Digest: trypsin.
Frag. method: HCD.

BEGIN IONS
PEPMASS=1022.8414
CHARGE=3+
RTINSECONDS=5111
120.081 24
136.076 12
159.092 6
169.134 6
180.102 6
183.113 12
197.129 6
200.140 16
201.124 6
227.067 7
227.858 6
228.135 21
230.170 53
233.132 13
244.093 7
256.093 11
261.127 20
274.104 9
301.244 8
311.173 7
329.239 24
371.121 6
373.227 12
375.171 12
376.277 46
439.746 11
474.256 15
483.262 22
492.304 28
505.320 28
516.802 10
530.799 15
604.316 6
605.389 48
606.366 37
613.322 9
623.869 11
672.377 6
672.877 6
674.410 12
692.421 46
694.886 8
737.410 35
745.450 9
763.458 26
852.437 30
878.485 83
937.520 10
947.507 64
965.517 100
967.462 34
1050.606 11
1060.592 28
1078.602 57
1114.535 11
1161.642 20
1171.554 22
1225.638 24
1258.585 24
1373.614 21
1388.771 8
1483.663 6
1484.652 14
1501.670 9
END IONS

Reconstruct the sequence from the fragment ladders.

The precursor, m/z 1022.8414 with charge state 3+, has neutral mass 3065.502 Da.

y ladder from the C-terminus, baseline water + proton = 19.018:
y1 376.277: +357.259 = K(+229.16)
y2 505.320: +129.043 = E
y3 606.366: +101.046 = T
y4 737.410: +131.044 = M
y5 852.437: +115.027 = D
y6 967.462: +115.025 = D
y7 1114.535: +147.073 = F
y8 1171.554: +57.019 = G
y9 1258.585: +87.031 = S
y10 1373.614: +115.029 = D
y11 1501.670: +128.056 = Q
The gap from the last y ion to the whole peptide (MH+) is 1564.84, which corresponds to a gap that this step does not resolve

The b ladder begins at 1.007 (a proton) and is read from the N-terminus:
b1 329.239: +328.232 = V with the terminal +229.16
b2 492.304: +163.065 = Y
b3 605.389: +113.085 = L/I
b4 692.421: +87.032 = S
b5 763.458: +71.037 = A
b6 878.485: +115.027 = D
b7 965.517: +87.032 = S
b8 1078.602: +113.085 = L/I
b9 1225.638: +147.036 = M(+15.99)

Given the precursor mass, the b ion at 1225.638 and the y ion at 1501.670 break bonds that are 340.21 apart: a gap that this step does not resolve

These steps get as far as (+229.16)-VYLSADSLM(+15.99)<gap 340.21>QDSGFDDMTEK(+229.16), leaving the gaps open. I and L are not distinguished.

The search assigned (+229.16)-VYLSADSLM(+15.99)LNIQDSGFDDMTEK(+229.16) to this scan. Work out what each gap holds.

340.21: LNI, 340.211 by calculation
Its calculated mass is 3065.498 Da, and the precursor gives 3065.502.

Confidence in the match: very high
Assignments:
ion	m/z
imm. F	120.081
imm. Y	136.076
int. LS-H2O	183.113
int. LN-CO	200.140
int. LS	201.124
int. LN	228.135
cleaved tag	230.170
int. LM(+15.99)-CO	233.132
int. QD	244.093
int. SAD-H2O	256.093
int. LM(+15.99)	261.127
int. SAD	274.104
a1+	301.244
b1+	329.239
int. M(+15.99)LN	375.171
y1+	376.277
b2+	492.304
y2+	505.320
b3+	605.389
y3+	606.366
b4-H2O+	674.410
b4+	692.421
y4+	737.410
b5-H2O+	745.450
b5+	763.458
y5+	852.437
b6+	878.485
a7+	937.520
b7-H2O+	947.507
b7+	965.517
y6+	967.462
a8+	1050.606
b8-H2O+	1060.592
b8+	1078.602
y7+	1114.535
b9-CH4SO+	1161.642
y8+	1171.554
b9+	1225.638
y9+	1258.585
y10+	1373.614
b11-CH4SO+	1388.771
y11-H2O+	1483.663
y11-NH3+	1484.652
y11+	1501.670